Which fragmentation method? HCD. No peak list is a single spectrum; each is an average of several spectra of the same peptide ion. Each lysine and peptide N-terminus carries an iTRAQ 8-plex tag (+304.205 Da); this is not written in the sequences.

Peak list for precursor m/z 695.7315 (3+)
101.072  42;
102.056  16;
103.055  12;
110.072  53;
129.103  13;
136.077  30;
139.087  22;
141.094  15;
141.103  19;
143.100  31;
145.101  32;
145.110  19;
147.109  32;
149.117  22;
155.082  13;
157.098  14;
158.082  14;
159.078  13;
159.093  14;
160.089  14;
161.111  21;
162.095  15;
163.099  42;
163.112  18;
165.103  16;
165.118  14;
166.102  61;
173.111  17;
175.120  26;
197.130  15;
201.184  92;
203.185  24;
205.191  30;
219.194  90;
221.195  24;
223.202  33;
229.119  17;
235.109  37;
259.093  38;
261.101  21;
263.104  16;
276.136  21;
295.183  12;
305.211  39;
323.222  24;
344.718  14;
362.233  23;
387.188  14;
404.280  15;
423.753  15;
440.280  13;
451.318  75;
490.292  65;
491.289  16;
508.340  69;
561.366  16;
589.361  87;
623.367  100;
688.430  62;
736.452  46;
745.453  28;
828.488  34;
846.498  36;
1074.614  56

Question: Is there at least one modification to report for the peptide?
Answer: Yes. What should be reported: deamidation on N12.

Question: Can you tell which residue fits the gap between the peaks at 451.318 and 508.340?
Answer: That is a gap of 57.022, so it matches glycine (G) (residue mass 57.021).

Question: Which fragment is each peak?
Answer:
| m/z | ion |
|---|---|
| 101.072 | imm(Q) |
| 305.211 | cleaved tag |
| 362.233 | b1 |
| 387.188 | int GTID |
| 451.318 | y1 |
| 490.292 | b2 |
| 491.289 | b2 M+1 |
| 508.340 | y2 |
| 561.366 | a3 |
| 589.361 | b3 |
| 623.367 | y3 |
| 688.430 | b4 |
| 736.452 | y4 |
| 745.453 | b5 |
| 828.488 | b6-18 |
| 846.498 | b6 |
| 1074.614 | b8 |

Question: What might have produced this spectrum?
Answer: GQVVGTIDFQLN[Deamidated]GK
Confidence in the match: 99%
Runners-up: nothing close

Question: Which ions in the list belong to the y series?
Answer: y1, y2, y3 and y4.